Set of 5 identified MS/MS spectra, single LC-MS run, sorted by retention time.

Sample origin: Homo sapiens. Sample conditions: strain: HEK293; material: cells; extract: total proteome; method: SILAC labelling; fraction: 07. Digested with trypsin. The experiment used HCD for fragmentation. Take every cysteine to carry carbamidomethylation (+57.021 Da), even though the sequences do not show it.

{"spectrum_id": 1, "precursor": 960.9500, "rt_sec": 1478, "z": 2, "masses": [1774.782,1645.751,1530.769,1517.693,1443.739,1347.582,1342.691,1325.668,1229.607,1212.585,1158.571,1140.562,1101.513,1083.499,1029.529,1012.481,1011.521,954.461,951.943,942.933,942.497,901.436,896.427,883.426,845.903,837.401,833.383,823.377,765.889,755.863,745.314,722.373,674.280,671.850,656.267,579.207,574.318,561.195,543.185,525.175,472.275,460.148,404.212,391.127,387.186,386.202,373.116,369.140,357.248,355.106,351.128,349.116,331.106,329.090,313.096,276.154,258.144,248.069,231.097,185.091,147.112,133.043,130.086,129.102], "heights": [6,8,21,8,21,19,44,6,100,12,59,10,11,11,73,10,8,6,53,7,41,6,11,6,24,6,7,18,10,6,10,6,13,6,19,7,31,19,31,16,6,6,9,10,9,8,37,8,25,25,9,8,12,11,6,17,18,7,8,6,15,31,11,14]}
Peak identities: y1-18 129.102, y1-17 130.086, immonium C(cam) 133.043, y1 147.112, internal SP 185.091, b2 231.097, internal CS 248.069, y2-18 258.144, y2 276.154, internal TCS-18 331.106, internal TCS 349.116, b3-18 373.116, y3-18 386.202, y3-17 387.186, b3 391.127, y3 404.212, b4-18 460.148, b5-18 561.195, y5 574.318, b5 579.207, y12^2 671.850, b6-18 674.280, y13^2 722.373, b7-18 745.314, y14^2 765.889, b15^2 823.377, y15^2 845.903, y16^2 896.427, y8 942.497, precursor-18^2 951.943, y9-18 1011.521, y9 1029.529, y10-18 1140.562, y10 1158.571, y11-17 1212.585, y11 1229.607, y12-17 1325.668, y12 1342.691, b12 1347.582, y13 1443.739, b14 1517.693, y14 1530.769, b15 1645.751, b16 1774.782
Putative peptide: ETCSTLAESPRN[Deamidated]GLQEK (0.99)
Molecular formula: C77H129N23O32S | Protein: Enhancer of mRNA-decapping protein 4 (EDC4, Q6P2E9)

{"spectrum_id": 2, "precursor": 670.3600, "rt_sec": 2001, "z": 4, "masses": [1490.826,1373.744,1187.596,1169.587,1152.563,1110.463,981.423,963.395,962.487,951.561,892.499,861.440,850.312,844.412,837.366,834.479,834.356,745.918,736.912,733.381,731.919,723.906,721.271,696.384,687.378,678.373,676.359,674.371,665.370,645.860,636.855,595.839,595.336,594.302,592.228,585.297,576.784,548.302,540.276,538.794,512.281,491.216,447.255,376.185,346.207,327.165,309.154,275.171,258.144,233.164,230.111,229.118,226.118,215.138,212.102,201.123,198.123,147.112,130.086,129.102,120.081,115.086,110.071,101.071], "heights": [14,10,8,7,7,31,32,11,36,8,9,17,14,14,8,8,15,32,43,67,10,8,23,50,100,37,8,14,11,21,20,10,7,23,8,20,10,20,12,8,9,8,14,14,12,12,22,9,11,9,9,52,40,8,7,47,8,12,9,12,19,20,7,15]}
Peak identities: immonium Q 101.071, immonium H 110.071, y1-18 129.102, y1-17 130.086, y1 147.112, internal PQ-28 198.123, internal SL 201.123, internal QT-18 212.102, b2 215.138, internal PQ 226.118, internal QT 230.111, y2-17 258.144, y2 275.171, internal PQT-18 309.154, internal PQT 327.165, y3 346.207, y4 447.255, a5 512.281, b10^2 538.794, b5 540.276, y5 548.302, y11-18^2 585.297, y11^2 594.302, b11^2 595.336, b11^2 isotope 595.839, b12-18^2 636.855, b12^2 645.860, y6 676.359, b13-18^2 687.378, b13^2 696.384, y7 733.381, b14-18^2 736.912, b14^2 745.918, y8-17 844.412, y8 861.440, b8 892.499, y9 962.487, y11-18 1169.587, y11 1187.596, b13-18 1373.744, b14 1490.826
Putative peptide: ITTSHPRVPSLTTVPQTQGQTTAQK isolated at M+1 (0.90)
Molecular formula: C114H193N35O39 | Protein: Kinesin-like protein KIFC1 (KIFC1, Q9BW19)

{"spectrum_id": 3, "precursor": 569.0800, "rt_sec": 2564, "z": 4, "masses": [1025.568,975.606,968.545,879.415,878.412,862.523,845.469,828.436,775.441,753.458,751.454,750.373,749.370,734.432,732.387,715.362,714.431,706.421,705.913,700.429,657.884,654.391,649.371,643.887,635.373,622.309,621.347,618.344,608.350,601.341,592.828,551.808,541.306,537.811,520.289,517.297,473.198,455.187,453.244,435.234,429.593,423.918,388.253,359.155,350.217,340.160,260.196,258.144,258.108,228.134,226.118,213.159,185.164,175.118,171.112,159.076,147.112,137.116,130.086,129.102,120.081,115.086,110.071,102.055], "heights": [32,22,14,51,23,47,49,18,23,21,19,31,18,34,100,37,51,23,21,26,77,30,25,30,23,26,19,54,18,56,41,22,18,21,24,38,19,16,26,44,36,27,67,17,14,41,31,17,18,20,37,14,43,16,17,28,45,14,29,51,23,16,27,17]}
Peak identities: immonium E 102.055, immonium H 110.071, y1-18 129.102, y1-17 130.086, y1 147.112, a2 185.164, b2 213.159, internal PQ 226.118, internal NL 228.134, internal EGA 258.108, y2 260.196, internal PQN 340.160, b3 350.217, internal TEGA 359.155, y4 388.253, internal PQNL 453.244, y5 517.297, b10-17^2 592.828, b10^2 601.341, y6 618.344, b5 621.347, b11-17^2 649.371, b11^2 657.884, b12^2 714.431, y7-17 715.362, y7 732.387, b6 734.432, y8-17 828.436, y8 845.469, b7 862.523
Putative peptide: VLHRDLKPQNLLINTEGAIK isolated at M+1 (0.90)
Molecular formula: C101H174N30O29 | Protein: Cyclin-dependent kinase 2 (CDK2, P24941)

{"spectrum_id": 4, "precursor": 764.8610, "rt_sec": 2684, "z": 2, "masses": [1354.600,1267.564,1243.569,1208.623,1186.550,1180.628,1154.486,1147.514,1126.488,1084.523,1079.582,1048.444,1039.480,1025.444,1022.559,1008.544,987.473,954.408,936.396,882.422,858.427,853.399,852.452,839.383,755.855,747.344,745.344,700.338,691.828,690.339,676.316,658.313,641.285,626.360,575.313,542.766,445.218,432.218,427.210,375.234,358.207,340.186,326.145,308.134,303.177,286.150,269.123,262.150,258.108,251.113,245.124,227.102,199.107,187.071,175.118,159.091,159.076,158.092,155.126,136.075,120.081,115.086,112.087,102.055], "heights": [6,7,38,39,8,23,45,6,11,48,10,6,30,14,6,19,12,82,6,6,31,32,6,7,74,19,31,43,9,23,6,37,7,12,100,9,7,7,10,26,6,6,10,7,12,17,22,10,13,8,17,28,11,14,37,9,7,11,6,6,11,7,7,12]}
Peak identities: a1 102.055, immonium R-17 112.087, immonium F 120.081, immonium Y 136.075, y1-17 158.092, internal DA-28 159.076, immonium W 159.091, y1 175.118, internal DA 187.071, y2-17 245.124, y2 262.150, b2-17 269.123, b2 286.150, b3-17 326.145, y3-17 358.207, y3 375.234, y5 575.313, b5-18 658.313, b5 676.316, y6 690.339, y11-17^2 691.828, y11^2 700.338, precursor-18^2 755.855, b6 839.383, y7 853.399, b7-18 936.396, b7 954.408, b8 1025.444, y8 1039.480, a9 1126.488, b9 1154.486, y9 1186.550, y10 1243.569, b10 1267.564, b11 1354.600
Putative peptide: ERGFWYDAEISR (0.99)
Molecular formula: C69H97N19O21 | Protein: E3 ubiquitin-protein ligase UHRF1 (UHRF1, Q96T88)

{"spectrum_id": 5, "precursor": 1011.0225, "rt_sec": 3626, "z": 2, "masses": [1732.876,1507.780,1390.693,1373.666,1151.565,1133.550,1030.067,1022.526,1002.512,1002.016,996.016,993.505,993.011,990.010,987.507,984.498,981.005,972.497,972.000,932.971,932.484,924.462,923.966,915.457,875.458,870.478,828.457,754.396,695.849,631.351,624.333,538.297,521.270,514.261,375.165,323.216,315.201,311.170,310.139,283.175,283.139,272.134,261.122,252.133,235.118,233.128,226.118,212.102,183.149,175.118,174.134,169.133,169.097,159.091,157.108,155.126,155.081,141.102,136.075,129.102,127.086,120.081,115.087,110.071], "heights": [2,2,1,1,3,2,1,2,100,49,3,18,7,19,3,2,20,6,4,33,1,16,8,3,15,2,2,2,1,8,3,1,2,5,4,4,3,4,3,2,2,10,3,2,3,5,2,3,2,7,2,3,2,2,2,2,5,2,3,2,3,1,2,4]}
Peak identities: immonium Y 136.075, y1-18 157.108, y1 175.118, b2 272.134, b4 514.261, y5 631.351, b11^2 695.849, y12^2 754.396, b7 870.478, y14^2 875.458, b15-17^2 915.457, b15^2 923.966, y15-17^2 924.462, y15^2 932.971, precursor-18^2 1002.016, precursor-17^2 1002.512, y8 1022.526, y9-18 1133.550, y9 1151.565, b11-17 1373.666, b11 1390.693, y12 1507.780, y14-17 1732.876
Putative peptide: RDLESLREYVESQLQR (0.90)
Molecular formula: C85H141N27O30 | Protein: Thioredoxin domain-containing protein 5 (TXNDC5, Q8NBS9)